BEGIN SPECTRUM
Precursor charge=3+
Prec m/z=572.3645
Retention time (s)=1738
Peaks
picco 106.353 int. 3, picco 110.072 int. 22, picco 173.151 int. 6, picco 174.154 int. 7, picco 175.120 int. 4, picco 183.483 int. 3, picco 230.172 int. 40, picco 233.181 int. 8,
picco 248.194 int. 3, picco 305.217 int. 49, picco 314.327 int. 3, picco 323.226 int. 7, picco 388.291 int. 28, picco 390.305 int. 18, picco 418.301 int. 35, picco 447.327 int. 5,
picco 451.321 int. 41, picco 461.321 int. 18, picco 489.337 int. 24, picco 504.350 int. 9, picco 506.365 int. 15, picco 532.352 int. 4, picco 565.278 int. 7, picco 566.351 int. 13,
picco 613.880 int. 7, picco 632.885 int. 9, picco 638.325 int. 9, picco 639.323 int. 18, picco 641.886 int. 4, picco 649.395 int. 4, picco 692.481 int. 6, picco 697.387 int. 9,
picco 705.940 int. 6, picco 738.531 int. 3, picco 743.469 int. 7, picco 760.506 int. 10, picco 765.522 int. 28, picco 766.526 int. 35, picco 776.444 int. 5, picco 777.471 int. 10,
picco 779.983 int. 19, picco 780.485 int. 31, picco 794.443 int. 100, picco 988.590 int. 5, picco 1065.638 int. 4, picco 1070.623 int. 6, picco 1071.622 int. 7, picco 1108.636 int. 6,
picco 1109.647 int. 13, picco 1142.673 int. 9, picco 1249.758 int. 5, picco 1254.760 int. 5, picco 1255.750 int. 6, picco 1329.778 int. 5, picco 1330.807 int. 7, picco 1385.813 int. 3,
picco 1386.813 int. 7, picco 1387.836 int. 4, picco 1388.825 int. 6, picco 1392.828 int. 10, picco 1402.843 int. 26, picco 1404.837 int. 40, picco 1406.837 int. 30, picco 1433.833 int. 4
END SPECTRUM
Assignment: [+304.2071]-LAK[+304.2071]PMDK[+304.2071] (prob. 0.99)
Modifications: a TMTpro tag on the N-terminus, a TMTpro tag on K3 and a TMTpro tag on K7
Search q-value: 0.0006
Precursor neutral mass: 1714.072 Da
Fragment ions: 794.443 is y4 | 305.217 is tag ion | 451.321 is y1 | 418.301 is b1 | 489.337 is b2 | 461.321 is b3^2 | 390.305 is a1 | 566.351 is y2 | 697.387 is y3 | 632.885 is b6^2 | 613.880 is y5^2 | 649.395 is y6^2

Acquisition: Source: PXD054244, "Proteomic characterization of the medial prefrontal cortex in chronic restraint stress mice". The material is from Mus musculus. The sample: material: medial prefrontal cortex. Proteolytic enzyme: trypsin. MS used: Orbitrap Fusion Lumos.